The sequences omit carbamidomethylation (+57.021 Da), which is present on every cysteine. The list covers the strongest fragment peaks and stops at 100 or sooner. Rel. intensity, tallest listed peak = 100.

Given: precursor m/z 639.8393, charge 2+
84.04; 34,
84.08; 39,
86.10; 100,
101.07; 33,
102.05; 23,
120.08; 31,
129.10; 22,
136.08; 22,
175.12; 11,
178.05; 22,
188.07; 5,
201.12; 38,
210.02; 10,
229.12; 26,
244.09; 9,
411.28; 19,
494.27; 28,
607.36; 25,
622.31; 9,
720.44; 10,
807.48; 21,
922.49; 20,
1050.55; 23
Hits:
  VEQDSLLTAFR (99%)
PTMs: none | Formula: C56H91N15O19 | Calculated monoisotopic mass: 1277.6616 Da | Precursor mass error: +1.9 ppm | Matched intensity: 74% | Source protein: Ataxin-10 (Atxn10, P28658) | Neutral mass: 1277.664 Da
Peak identities:
| m/z | ion |
|---|---|
| 86.10 | L/I immonium |
| 201.12 | a2 |
| 84.04 | E-H2O immonium |
| 101.07 | Q immonium |
| 120.08 | F immonium |
| 494.27 | y4 |
| 229.12 | b2 |
| 607.36 | y5 |
| 102.05 | E immonium |
| 1050.55 | y9 |
| 807.48 | y7 |
| 922.49 | y8 |
| 175.12 | y1 |
| 720.44 | y6 |
| 244.09 | int QD |

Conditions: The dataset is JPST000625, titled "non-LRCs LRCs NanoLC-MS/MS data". In terms of species, the sample is from Mus musculus. Proteome comparison of slowly dividing versus rapidly dividing embryonic neural progenitor cells from mouse lateral ganglionic eminence. H2B-GFP label retention after a single doxycycline pulse at E9.5 was used to sort CD133+CD24– progenitors at E17.5 into GFP++ (slowly dividing), GFP+ and GFP– (rapidly dividing) fractions. FACS-sorted CD133+CD24– neural progenitor cells by H2B-GFP intensity; proteins digested and analysed by nanoLC-MS/MS on a Q Exactive, two injections per sample. Enzyme used for proteolysis: trypsin. The mass spectrometer was Q Exactive.